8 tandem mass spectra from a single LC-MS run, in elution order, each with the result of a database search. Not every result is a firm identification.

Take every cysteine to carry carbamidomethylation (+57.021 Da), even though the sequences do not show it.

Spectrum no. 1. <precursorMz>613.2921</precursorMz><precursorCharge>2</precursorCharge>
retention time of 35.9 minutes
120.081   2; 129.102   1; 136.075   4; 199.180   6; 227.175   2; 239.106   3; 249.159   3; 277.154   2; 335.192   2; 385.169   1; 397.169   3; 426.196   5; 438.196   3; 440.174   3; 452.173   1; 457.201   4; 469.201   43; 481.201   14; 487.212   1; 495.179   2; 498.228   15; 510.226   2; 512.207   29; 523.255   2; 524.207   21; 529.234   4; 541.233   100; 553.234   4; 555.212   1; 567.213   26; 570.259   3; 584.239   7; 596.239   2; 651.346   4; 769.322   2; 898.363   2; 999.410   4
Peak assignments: y3+ 335.192; y5+ 523.255; y7+ 769.322; y8+ 898.363; y9+ 999.410; b2+ 227.175; y1-H2O+ 129.102; a2+ 199.180
Suggested sequence: ILTEMDGMSTK
ID confidence: 90%

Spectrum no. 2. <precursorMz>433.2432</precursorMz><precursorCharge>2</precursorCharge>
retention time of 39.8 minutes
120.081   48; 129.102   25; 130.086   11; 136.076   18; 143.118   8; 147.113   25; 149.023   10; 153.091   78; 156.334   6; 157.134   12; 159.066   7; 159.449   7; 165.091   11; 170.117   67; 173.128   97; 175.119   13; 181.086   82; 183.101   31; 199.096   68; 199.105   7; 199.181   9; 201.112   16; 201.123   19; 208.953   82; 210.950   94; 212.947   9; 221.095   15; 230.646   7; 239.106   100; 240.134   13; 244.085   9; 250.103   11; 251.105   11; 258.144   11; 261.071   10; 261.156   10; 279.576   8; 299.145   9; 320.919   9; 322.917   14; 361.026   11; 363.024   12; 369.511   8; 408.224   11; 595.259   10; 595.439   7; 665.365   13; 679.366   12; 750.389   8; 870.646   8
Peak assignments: y1+ 147.113; y2+ 261.156; y3+ 408.224; y6+ 665.365; b2+ 201.123; b3+ 258.144; y1-H2O+ 129.102; y1-NH3+ 130.086; b3-H2O+ 240.134; a2+ 173.128; imm(F) 120.081
Suggested sequence: SLGSLFNK
ID confidence: 70%
Not ruled out: anything else 30%

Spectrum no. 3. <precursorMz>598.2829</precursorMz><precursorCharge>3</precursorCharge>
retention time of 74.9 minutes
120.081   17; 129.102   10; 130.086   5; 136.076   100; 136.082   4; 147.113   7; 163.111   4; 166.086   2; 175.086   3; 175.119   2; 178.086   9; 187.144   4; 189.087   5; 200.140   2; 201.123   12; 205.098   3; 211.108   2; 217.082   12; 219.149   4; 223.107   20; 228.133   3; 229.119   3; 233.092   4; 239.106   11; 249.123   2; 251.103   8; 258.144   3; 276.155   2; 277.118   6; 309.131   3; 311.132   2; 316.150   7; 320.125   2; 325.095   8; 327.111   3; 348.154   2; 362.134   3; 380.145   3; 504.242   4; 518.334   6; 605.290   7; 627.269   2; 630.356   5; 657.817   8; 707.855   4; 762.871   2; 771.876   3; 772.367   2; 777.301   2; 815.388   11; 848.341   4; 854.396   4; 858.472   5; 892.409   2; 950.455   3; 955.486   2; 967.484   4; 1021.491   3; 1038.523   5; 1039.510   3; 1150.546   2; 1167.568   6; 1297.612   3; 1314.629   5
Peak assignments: nothing assigned
Suggested sequence: none found

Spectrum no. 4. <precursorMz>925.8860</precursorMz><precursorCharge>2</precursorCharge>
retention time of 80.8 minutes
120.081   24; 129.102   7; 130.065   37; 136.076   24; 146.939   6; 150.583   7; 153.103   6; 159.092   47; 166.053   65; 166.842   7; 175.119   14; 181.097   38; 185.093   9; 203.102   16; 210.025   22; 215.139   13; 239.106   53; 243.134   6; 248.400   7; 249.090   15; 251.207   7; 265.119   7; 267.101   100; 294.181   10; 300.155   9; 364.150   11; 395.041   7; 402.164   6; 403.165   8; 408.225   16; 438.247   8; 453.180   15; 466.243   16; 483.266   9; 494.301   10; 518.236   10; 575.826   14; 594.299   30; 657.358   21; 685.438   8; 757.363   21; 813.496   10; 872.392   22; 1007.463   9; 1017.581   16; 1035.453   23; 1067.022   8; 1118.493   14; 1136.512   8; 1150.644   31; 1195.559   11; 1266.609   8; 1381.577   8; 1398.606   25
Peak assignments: y1+ 166.053; y2+ 267.101; y3+ 453.180; b2+ 215.139; b4+ 466.243; b5+ 594.299; b6+ 757.363; b7+ 872.392; b8+ 1035.453; b8++ 518.236; b9+ 1136.512; b11+ 1398.606; y2-CH4SO+ 203.102; y2-H2O+ 249.090; b9-H2O+ 1118.493; b11-NH3+ 1381.577; a4+ 438.247; a8+ 1007.463; int. YT 265.119; int. TFD 364.150; imm(F) 120.081; imm(Y) 136.076; imm(W) 159.092
Suggested sequence: TLNHQYDYTFDWTM(+15.99)
ID confidence: 99%

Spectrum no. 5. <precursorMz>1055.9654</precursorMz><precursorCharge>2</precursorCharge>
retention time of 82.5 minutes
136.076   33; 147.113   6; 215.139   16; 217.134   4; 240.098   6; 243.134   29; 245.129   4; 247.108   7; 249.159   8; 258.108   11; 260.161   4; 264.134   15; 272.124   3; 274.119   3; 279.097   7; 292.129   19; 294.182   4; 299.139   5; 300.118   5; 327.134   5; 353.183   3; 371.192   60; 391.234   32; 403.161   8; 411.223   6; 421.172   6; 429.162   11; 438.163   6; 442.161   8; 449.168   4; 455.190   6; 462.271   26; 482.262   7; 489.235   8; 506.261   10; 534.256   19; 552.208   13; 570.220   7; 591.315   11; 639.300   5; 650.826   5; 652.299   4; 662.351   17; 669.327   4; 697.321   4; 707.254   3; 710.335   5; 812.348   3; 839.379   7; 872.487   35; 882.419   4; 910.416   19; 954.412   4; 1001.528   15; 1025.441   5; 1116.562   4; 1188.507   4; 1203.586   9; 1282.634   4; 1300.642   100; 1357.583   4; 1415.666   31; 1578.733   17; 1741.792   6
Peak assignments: y1+ 147.113; y8+ 910.416; y12+ 1357.583; a2+ 249.159; imm(Y) 136.076
Suggested sequence: YIGEGAYGMVCSAYDNVNK
ID confidence: 45%
Not ruled out: anything else 55%

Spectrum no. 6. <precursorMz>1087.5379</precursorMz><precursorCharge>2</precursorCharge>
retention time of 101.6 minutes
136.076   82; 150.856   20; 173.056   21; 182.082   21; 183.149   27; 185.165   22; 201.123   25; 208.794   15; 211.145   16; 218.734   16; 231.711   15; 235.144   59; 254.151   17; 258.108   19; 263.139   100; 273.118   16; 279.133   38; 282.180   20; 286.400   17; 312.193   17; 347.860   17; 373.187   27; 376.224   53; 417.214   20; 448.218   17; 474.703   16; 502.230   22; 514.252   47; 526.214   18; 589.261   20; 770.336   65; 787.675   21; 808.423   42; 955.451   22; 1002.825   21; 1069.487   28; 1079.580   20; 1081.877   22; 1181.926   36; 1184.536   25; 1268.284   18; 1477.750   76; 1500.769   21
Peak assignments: y1+ 182.082; y4+ 526.214; y6+ 770.336; y8+ 955.451; y9+ 1069.487; b2+ 263.139; b3+ 376.224; a2+ 235.144; int. PFQ 373.187; int. PFQE 502.230; int. PFQES 589.261; imm(Y) 136.076
Suggested sequence: VYLASLETLDNGKPFQESY
ID confidence: 90%

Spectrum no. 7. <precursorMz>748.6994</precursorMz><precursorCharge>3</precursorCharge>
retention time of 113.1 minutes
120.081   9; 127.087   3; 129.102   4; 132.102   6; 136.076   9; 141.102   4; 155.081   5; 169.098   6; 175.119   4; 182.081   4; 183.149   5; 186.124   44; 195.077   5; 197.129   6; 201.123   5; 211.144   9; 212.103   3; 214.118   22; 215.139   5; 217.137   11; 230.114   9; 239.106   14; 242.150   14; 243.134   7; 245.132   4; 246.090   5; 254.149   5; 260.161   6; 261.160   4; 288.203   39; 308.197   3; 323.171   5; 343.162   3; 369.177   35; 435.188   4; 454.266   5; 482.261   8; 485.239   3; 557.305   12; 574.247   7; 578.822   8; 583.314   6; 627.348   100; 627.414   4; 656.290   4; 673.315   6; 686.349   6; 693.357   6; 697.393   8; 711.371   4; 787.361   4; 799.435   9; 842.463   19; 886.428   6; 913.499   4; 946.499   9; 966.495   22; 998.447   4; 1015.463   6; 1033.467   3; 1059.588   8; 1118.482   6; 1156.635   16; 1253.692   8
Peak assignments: y1+ 132.102; y2+ 260.161; y8+ 842.463; y9+ 913.499; b2+ 214.118; b6+ 574.247; b7+ 673.315; b8+ 787.361; b9+ 886.428; b10+ 1015.463; y2-H2O+ 242.150; y2-NH3+ 243.134; b7-NH3+ 656.290; b10-NH3+ 998.447; a2+ 186.124; int. PGV 254.149; int. NVE 343.162; int. PGVD 369.177; int. PGVDL 482.261
Suggested sequence: NVSTGDVNVEMNAAPGVDLTQL
ID confidence: 90%

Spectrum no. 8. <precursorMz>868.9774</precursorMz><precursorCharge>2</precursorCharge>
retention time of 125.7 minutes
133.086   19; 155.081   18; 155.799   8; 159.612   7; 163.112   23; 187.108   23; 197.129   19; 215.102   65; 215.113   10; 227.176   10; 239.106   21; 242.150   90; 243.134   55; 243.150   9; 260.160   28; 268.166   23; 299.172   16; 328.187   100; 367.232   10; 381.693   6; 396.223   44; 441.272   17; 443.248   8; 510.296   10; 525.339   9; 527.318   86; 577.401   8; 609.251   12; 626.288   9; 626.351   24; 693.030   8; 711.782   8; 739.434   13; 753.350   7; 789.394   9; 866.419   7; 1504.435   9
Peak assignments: y2+ 260.160; y5+ 527.318; b2+ 215.102; b3+ 328.187; b4+ 441.272; b6+ 626.351; b7+ 739.434; y2-H2O+ 242.150; y2-NH3+ 243.134; y5-NH3+ 510.296; a2+ 187.108; int. PG 155.081; int. LI 227.176; int. PGL 268.166; int. IQG 299.172; int. PGLQ 396.223
Suggested sequence: DVLIQGLIDENPGLQL
ID confidence: 90%

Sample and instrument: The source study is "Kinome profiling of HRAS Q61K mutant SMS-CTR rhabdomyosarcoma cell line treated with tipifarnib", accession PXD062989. This sample is of Homo sapiens origin. Proteins were subjected to digestion with trypsin. MS/MS on Q Exactive HF, fragmentation by HCD.